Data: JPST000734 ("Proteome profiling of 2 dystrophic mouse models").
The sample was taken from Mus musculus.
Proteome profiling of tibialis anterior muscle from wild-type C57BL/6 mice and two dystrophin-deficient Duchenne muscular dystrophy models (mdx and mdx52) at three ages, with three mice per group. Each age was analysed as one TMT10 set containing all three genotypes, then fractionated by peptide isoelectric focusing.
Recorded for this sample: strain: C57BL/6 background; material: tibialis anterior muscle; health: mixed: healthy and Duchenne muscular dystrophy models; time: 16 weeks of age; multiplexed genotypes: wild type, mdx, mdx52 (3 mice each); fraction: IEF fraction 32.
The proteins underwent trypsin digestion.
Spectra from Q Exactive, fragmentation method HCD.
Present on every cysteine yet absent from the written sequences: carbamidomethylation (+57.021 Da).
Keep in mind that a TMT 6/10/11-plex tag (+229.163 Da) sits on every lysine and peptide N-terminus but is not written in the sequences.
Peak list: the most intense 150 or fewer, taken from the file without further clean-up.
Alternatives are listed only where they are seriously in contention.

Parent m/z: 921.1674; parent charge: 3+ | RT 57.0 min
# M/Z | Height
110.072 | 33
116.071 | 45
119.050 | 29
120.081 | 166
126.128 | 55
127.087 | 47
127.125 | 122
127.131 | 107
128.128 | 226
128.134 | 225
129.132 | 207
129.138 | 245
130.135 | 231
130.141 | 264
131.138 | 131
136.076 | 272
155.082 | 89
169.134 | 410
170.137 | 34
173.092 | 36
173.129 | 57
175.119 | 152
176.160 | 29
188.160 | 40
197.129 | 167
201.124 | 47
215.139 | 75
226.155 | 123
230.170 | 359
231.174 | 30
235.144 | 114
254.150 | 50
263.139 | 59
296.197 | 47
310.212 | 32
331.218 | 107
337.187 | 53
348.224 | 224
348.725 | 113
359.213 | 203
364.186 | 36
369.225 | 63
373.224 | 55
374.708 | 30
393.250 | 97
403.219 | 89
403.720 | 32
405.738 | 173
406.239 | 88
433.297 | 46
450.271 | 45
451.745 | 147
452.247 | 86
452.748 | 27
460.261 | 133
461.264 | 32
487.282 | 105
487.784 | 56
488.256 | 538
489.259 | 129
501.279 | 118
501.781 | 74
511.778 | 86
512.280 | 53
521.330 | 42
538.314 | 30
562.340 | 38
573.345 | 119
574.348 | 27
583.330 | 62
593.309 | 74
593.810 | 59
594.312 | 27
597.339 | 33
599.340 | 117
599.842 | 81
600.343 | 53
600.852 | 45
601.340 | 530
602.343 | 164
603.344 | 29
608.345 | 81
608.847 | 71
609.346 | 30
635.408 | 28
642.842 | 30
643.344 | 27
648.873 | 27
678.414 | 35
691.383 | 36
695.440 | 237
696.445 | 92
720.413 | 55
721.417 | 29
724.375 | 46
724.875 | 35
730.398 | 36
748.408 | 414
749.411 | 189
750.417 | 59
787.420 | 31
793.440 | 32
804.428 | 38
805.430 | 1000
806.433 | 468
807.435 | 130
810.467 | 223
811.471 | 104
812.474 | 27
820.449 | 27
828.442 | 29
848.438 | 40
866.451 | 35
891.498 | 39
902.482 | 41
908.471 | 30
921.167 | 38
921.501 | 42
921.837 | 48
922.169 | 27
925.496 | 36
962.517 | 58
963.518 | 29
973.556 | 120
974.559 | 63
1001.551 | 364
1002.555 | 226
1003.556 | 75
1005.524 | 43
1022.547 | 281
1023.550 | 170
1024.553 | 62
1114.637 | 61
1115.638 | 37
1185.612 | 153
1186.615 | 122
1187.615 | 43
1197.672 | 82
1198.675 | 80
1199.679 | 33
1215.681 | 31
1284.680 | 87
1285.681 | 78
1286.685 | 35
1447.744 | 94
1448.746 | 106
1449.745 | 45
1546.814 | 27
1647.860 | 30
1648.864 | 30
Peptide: EEIFGPVLTVYVYPDDKYR - 99%
Mods: only the fixed ones | Theoretical neutral mass: 2760.4780 Da | Error: +0.9 ppm | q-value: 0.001 | Protein's organism: Mus musculus | Order not shown by the fragments: K17-Y18
Ion assignments:
ion	m/z
Imm-F	120.081
reporter ion	126.128
int(GP-CO)	127.087
reporter ion	127.125
reporter ion	127.131
reporter ion	128.128
reporter ion	128.134
reporter ion	129.132
reporter ion	129.138
reporter ion	130.135
reporter ion	130.141
reporter ion	131.138
Imm-Y	136.076
int(GP)	155.082
int(PV-CO)	169.134
int(PV-CO) 13C	170.137
int(TV-CO)	173.129
y1+	175.119
int(PV)	197.129
int(TV)	201.124
int(LT)	215.139
whole tag	230.170
whole tag 13C	231.174
int(VY-CO)	235.144
int(GPV)	254.150
int(VY)	263.139
int(PVL)	310.212
a1+	331.218
y3++	348.224
y3++ 13C	348.725
b1+	359.213
int(TVY)	364.186
y4++	405.738
y4++ 13C	406.239
a2+	460.261
a2+ 13C	461.264
b2+	488.256
b2+ 13C	489.259
y6++	511.778
y6++ 13C	512.280
int(KY)	521.330
a3+	573.345
a3+ 13C	574.348
b3-H2O+	583.330
y7++	593.309
y7++ 13C	593.810
y7++ 13C2	594.312
b3+	601.340
b3+ 13C	602.343
b3+ 13C2	603.344
y8++	642.842
y8++ 13C	643.344
y3-NH3+	678.414
y3+	695.440
y3+ 13C	696.445
a4+	720.413
a4+ 13C	721.417
y9++	724.375
y9++ 13C	724.875
b4-H2O+	730.398
b4+	748.408
b4+ 13C	749.411
b4+ 13C2	750.417
b5-H2O+	787.420
y4-NH3+	793.440
b5+	805.430
b5+ 13C	806.433
b5+ 13C2	807.435
y4+	810.467
y4+ 13C	811.471
y4+ 13C2	812.474
int(PDDKY)	848.438
b6+	902.482
y5-NH3+	908.471
prec+++	921.167
prec+++ 13C	921.501
prec+++ 13C2	921.837
prec+++ 13C3	922.169
y5+	925.496
a7+	973.556
a7+ 13C	974.559
b7+	1001.551
b7+ 13C	1002.555
b7+ 13C2	1003.556
y6-NH3+	1005.524
y6+	1022.547
y6+ 13C	1023.550
y6+ 13C2	1024.553
b8+	1114.637
b8+ 13C	1115.638
y7+	1185.612
y7+ 13C	1186.615
y7+ 13C2	1187.615
b9-H2O+	1197.672
b9-H2O+ 13C	1198.675
b9-H2O+ 13C2	1199.679
b9+	1215.681
y8+	1284.680
y8+ 13C	1285.681
y8+ 13C2	1286.685
y9+	1447.744
y9+ 13C	1448.746
y9+ 13C2	1449.745
y10+	1546.814
y11+	1647.860
y11+ 13C	1648.864